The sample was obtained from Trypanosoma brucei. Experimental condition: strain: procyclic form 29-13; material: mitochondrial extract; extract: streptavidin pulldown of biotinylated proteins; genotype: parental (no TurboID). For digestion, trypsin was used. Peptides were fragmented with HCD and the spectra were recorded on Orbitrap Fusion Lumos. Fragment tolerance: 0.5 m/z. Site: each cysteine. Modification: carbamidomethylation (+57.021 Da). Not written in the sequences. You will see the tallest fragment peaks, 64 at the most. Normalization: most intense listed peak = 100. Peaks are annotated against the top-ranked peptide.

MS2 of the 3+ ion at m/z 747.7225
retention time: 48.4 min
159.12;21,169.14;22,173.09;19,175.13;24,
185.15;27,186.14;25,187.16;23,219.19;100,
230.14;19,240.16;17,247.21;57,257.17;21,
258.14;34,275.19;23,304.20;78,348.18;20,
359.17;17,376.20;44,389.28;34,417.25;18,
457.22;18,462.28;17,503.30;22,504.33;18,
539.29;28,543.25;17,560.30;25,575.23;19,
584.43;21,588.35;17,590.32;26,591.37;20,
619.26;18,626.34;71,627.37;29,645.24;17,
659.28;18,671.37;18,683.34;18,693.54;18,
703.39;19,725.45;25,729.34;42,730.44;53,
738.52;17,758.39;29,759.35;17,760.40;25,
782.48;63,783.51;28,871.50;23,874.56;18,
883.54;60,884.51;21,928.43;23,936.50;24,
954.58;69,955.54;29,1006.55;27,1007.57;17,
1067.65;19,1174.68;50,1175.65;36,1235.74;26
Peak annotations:
275.19: y2
376.20: y3
539.29: y4
626.34: y5
725.45: y6
782.48: y7
883.54: y8
954.58: y9
1067.65: y10
1235.74: y12
247.21: b2
304.20: b3
417.25: b4
1006.55: b10
1174.68: b12
730.44: b15^2
936.50: y9-H2O
219.19: a2
627.37: y5+i
783.51: y7+i
884.51: y8+i
955.54: y9+i
1007.57: b10+i
1175.65: b12+i
Proposed peptide: VFGISSGKDDPAIATGVSYTQK, 99%
Mods: none; Calculated monoisotopic mass: 2240.1325 Da; Precursor mass error: +5.9 ppm; Explained intensity: 54%; Backbone bonds with an ion: 13 of 21; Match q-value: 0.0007; Observed mass: 2240.146 Da; Stretches of unproven order: V1-F2, S5-D10, P11-A12, Q21-K22